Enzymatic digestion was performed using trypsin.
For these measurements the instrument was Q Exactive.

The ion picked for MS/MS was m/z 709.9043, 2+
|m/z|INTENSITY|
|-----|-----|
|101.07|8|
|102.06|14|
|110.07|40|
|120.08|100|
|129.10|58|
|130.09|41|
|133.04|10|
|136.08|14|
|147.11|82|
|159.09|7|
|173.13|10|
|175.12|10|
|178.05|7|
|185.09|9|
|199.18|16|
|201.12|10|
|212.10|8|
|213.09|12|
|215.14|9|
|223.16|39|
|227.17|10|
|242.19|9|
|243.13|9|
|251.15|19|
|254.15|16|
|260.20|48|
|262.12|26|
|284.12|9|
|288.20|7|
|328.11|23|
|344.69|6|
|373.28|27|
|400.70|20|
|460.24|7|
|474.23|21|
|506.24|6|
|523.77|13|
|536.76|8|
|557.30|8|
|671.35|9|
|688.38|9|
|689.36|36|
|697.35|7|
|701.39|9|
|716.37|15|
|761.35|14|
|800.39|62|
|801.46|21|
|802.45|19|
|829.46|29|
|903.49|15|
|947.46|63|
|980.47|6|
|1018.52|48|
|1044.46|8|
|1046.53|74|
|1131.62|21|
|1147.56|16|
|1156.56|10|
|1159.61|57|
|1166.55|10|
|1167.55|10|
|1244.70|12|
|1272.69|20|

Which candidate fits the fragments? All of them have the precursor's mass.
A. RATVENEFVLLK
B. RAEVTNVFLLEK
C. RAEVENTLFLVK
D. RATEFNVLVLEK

A, i.e. RATVENEFVLLK. Matched b and y ions per candidate: 13 for A, 4 for B, 4 for C and 2 for D.

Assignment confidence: 0.99
Peak labels:
  147.11 y1
  260.20 y2
  373.28 y3
  557.30 b5
  671.35 b6
  800.39 b7
  400.70 b7²⁺
  947.46 b8
  474.23 b8²⁺
  1046.53 b9
  523.77 b9²⁺
  1159.61 b10
  1272.69 b11
  129.10 y1-H2O
  130.09 y1-NH3
  242.19 y2-H2O
  1131.62 a10
  1244.70 a11
  701.39 parent-NH3²⁺
  173.13 int(TV-CO)
  199.18 int(LL-CO)
  201.12 int(TV)
  227.17 int(LL)
  102.06 imm(E)
  120.08 imm(F)